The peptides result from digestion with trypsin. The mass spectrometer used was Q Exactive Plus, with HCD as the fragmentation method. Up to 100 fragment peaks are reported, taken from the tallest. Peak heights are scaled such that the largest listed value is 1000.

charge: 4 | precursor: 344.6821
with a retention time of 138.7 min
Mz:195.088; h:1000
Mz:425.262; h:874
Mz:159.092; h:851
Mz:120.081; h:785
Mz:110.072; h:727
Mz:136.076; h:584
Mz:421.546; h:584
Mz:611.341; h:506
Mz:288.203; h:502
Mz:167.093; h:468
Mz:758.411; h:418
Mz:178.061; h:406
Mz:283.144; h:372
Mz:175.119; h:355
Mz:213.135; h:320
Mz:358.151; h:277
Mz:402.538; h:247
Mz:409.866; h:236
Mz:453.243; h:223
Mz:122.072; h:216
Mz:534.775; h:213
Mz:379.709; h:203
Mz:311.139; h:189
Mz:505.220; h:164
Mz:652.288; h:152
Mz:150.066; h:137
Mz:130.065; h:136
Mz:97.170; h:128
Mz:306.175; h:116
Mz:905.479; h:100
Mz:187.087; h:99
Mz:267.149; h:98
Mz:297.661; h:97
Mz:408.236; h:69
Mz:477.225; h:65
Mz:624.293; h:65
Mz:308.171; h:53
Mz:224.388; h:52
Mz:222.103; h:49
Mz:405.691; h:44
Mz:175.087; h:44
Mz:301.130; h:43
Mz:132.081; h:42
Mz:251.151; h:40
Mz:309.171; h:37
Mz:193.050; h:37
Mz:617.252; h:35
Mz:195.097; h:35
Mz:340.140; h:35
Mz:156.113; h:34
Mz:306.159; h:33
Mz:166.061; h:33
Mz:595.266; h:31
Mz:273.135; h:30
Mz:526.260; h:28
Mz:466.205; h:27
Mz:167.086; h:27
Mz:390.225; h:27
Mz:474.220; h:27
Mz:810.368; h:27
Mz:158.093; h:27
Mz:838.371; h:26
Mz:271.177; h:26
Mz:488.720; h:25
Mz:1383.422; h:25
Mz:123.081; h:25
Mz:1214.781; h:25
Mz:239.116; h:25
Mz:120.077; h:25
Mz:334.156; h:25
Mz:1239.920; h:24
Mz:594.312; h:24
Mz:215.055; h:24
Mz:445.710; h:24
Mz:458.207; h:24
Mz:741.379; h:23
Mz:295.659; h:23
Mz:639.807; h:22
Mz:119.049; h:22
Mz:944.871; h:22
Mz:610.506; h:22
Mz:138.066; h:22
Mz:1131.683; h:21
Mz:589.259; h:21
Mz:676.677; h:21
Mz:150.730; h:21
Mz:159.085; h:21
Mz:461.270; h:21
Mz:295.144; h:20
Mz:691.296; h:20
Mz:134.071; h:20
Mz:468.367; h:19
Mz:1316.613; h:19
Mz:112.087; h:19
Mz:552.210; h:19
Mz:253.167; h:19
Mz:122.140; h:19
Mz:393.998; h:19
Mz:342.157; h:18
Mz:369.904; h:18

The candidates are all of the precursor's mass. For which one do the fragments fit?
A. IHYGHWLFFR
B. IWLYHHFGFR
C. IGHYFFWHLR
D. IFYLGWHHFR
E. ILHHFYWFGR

C, which is IGHYFFWHLR.

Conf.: 99%
Fragment assignments:
y1 175.119
y2 288.203
y3 425.262
y3++ 213.135
y4 611.341
y4++ 306.175
y5 758.411
y5++ 379.709
y6 905.479
y6++ 453.243
y7++ 534.775
y8+++ 402.538
y9+++ 421.546
b3 308.171
y1-NH3 158.093
y2-NH3 271.177
y3-NH3 408.236
y4-NH3 594.312
y4-NH3++ 297.661
y5-NH3 741.379
y7-NH3++ 526.260
internal GH-CO 167.093
internal GH 195.088
internal HL 251.151
internal FF-CO 267.149
internal HY-CO 273.135
internal YF-CO 283.144
internal FF 295.144
internal HY 301.130
internal FW-CO 306.159
internal YF 311.139
internal FW 334.156
internal GHY 358.151
internal YFF 458.207
internal GHYF 505.220
internal HYFF 595.266
immonium H 110.072
immonium R-NH3 112.087
immonium F 120.081
immonium Y 136.076
immonium W 159.092